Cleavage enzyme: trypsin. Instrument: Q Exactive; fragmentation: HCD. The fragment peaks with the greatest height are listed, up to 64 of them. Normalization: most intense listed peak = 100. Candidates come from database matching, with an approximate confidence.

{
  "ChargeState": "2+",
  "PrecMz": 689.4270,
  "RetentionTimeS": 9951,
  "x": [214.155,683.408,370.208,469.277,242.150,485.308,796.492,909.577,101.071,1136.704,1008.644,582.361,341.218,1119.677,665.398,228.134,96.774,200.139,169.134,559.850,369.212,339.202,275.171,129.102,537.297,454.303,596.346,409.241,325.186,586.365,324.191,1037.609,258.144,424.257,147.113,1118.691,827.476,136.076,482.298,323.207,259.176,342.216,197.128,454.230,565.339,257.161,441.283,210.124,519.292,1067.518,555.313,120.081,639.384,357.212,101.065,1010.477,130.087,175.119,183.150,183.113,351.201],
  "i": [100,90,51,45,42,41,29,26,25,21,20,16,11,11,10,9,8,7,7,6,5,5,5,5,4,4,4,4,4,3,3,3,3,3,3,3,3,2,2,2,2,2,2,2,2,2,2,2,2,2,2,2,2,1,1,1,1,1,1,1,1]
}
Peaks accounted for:
147.11 → y1 +K
275.17 → y2 +Q
485.31 → y4 +PL
683.41 → y6 +PT
796.49 → y7 +I
909.58 → y8 +L
1008.64 → y9 +V
1136.70 → y10 +Q
242.15 → b2 +(+57.02)-AI
370.21 → b3 +Q
469.28 → b4 +V
582.36 → b5 +L
129.10 → y1-H2O
130.09 → y1-NH3
257.16 → y2-H2O
258.14 → y2-NH3
665.40 → y6-H2O
1118.69 → y10-H2O
1119.68 → y10-NH3
559.85 → y10-H2O^2
565.34 → b5-NH3
101.07 → a1
214.16 → a2
342.22 → a3
441.28 → a4
200.14 → QV-CO internal
228.13 → QV internal
339.20 → PLQ internal
341.22 → IQV internal
409.24 → IPTP internal
454.30 → IQVL internal
Top hit: (+57.02)-AIQVLIPTPLQK (75%)
Precursor neutral mass: 1376.839 Da